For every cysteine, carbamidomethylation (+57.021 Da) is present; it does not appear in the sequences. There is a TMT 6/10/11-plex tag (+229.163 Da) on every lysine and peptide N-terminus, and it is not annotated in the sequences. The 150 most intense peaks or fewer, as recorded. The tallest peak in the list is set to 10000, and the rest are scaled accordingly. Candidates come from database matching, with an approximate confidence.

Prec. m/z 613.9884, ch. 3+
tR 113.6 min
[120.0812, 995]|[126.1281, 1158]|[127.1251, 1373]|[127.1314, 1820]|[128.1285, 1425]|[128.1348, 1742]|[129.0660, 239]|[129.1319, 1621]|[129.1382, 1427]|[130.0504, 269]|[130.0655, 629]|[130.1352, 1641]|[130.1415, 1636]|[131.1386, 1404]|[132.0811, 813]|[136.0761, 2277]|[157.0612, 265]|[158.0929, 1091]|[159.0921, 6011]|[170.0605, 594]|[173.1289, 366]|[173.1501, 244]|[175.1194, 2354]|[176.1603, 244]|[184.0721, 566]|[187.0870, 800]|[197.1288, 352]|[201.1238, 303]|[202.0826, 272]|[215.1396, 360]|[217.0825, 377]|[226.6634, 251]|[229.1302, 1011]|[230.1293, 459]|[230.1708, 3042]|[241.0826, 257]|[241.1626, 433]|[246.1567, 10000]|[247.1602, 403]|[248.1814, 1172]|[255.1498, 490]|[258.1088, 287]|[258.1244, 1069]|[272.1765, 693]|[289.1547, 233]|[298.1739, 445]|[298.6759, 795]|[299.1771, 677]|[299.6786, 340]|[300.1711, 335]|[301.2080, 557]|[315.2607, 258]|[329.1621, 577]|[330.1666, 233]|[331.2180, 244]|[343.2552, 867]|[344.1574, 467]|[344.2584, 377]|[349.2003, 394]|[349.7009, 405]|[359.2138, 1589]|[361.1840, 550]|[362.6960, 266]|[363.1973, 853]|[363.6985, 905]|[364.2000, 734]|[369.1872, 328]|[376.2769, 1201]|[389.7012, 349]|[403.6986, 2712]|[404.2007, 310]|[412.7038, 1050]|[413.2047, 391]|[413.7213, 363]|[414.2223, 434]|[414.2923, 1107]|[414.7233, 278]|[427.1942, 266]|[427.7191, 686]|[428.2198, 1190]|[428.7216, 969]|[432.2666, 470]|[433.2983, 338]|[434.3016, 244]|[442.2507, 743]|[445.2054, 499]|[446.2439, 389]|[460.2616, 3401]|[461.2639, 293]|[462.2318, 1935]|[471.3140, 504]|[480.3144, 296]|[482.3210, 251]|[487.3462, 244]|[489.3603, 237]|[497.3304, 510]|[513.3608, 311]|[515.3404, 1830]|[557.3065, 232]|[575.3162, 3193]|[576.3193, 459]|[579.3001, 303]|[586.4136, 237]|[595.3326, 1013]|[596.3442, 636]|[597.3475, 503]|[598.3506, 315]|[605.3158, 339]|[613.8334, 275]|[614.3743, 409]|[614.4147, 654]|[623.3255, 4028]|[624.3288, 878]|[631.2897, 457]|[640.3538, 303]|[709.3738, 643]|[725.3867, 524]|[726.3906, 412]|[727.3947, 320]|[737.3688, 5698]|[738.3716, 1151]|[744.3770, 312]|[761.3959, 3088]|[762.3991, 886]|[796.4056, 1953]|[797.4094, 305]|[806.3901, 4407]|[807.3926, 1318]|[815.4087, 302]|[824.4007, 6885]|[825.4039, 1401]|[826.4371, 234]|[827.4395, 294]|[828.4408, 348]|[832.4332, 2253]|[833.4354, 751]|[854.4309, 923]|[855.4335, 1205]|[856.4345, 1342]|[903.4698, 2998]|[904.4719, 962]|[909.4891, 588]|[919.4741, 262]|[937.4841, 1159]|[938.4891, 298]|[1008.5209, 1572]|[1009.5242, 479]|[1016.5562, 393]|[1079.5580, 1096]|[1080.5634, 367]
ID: ETYNSLAAWLTDAR
Reliability: 99%
Formula: C79[13C]4H127N20[15N]O26
Matched intensity: 72%
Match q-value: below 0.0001
Taxon: Mus musculus
Observed mass: 1838.943 Da
What each peak is: y2 at 246.1567, b5 at 824.4007, Imm-W at 159.0921, b4 at 737.3688, b5-H2O at 806.3901, b3 at 623.3255, b2 at 460.2616, y5 at 575.3162, y6 at 761.3959, whole tag at 230.1708, y8 at 903.4698, y1 at 175.1194, Imm-Y at 136.0761, y7 at 832.4332, a5 at 796.4056, y4 at 462.2318, reporter at 127.1314, reporter at 128.1348, reporter at 130.1352, reporter at 130.1415, reporter at 129.1319, b1 at 359.2138, b7 at 1008.5209, reporter at 129.1382, reporter at 128.1285, reporter at 131.1386, b5 M+1 at 825.4039, reporter at 127.1251, b5-H2O M+1 at 807.3926, b6 at 937.4841, reporter at 126.1281, b4 M+1 at 738.3716, b8 at 1079.5580, y1-NH3 at 158.0929, internal AW at 258.1244, a3 at 595.3326, y2-NH3 at 229.1302, y8 M+1 at 904.4719, y6 M+1 at 762.3991, b3 M+1 at 624.3288, y7 M+1 at 833.4354, b2-H2O at 442.2507, internal WL-CO at 272.1765, a4 at 709.3738, a6 at 909.4891, internal AAW at 329.1621, internal NS-H2O at 184.0721, y3 at 361.1840, y4-NH3 at 445.2054, b7 M+1 at 1009.5242, a2 at 432.2666, y3-NH3 at 344.1574, internal AW-CO at 230.1293, y5 M+1 at 576.3193, y2 M+1 at 247.1602, y9 at 1016.5562, internal TD at 217.0825, b8 M+1 at 1080.5634, internal SL-CO at 173.1289, internal LT at 215.1396, internal LT-H2O at 197.1288, b3-H2O at 605.3158, internal WL at 300.1711, a5 M+1 at 797.4094, internal SL at 201.1238, y7-NH3 at 815.4087, b6 M+1 at 938.4891, b2 M+1 at 461.2639, internal NS at 202.0826, b6-H2O at 919.4741, a1 at 331.2180, internal LTD at 330.1666, y5-H2O at 557.3065

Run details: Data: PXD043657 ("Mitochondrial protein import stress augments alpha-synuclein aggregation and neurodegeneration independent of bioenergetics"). Species sampled: Mus musculus. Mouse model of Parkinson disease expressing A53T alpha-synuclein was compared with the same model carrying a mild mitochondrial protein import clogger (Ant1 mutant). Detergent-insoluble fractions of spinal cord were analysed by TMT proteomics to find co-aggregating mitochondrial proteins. Cleaved with trypsin. Measurements were performed with Orbitrap Fusion Lumos as the instrument.